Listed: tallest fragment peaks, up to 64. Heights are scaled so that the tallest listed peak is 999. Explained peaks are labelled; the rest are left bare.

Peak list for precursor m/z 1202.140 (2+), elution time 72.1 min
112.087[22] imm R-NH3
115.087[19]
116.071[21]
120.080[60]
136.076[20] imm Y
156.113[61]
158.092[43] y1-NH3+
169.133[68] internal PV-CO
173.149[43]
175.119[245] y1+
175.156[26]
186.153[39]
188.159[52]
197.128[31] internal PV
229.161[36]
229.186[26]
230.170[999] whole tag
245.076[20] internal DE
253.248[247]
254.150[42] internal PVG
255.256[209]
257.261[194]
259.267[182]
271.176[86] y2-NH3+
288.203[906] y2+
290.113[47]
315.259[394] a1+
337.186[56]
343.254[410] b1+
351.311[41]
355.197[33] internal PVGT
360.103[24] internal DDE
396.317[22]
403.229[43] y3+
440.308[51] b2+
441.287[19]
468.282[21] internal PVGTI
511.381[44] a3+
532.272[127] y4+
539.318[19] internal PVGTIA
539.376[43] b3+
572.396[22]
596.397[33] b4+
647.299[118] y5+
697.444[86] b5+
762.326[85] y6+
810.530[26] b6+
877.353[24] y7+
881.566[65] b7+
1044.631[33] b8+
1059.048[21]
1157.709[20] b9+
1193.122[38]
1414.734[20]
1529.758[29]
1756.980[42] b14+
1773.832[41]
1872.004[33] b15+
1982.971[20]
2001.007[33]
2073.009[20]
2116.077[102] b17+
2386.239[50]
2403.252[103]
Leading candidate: [TMT6plex]-LPVGTIAYLVNRDDDEDLR, 99%
Modified residues: a TMT 6/10/11-plex tag on the N-terminus; Chemical formula: C102[13C]4H172N27[15N]O35; Protein: Cupin type-1 domain-containing protein (KIW84_056028, A0A9D4X1R0); Order taken from the database: V10-R12

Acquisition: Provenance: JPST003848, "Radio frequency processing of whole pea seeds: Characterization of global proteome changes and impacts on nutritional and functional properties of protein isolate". Sample: Lathyrus oleraceus subsp. oleraceus. The proteins were cleaved with trypsin. Spectra were acquired on Q Exactive.